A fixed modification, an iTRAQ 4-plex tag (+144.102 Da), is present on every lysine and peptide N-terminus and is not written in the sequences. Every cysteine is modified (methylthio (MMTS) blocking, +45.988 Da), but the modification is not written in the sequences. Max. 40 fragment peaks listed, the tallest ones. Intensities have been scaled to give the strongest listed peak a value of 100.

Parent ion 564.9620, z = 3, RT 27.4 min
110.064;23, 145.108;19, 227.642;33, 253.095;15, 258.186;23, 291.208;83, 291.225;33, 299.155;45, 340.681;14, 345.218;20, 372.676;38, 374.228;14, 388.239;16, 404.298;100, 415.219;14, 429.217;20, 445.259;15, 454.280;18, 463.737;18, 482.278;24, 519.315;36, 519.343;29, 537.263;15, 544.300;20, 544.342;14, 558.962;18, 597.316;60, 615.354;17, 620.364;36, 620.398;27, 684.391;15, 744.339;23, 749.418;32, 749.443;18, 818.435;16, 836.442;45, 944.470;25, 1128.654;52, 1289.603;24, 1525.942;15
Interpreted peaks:
m/z 404.30: y2 +IK
m/z 620.36: y4 +TD
m/z 749.42: y5 +E
m/z 836.44: y6 +S
m/z 482.28: b3 +LSH
m/z 597.32: b4 +D
m/z 299.16: b4++
m/z 744.34: b5 +M(ox)
m/z 372.68: b5++
m/z 429.22: b6++ +L
m/z 944.47: b7 +S
m/z 537.26: b8++ +E
m/z 1289.60: b10 +TD
m/z 818.44: y6-H2O
m/z 463.74: b7-H2O++
m/z 558.96: prec-H2O+++
m/z 145.11: cleaved tag
Peptide call: LSHDM(ox)LSETDIK - confident
Precursor mass error: -0.1 ppm
Share of listed intensity explained: 50%
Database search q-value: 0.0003
Neutral mass: 1691.864 Da
Stretches of unproven order: L1-H3, T9-D10, I11-K12

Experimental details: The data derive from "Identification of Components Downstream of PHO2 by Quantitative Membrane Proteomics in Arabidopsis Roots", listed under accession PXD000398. Sampled organism(s): Arabidopsis thaliana. Sample conditions: material: root; fraction: SCX fraction 48. Proteolytic enzyme: trypsin. Note that the instrument was TripleTOF 5600.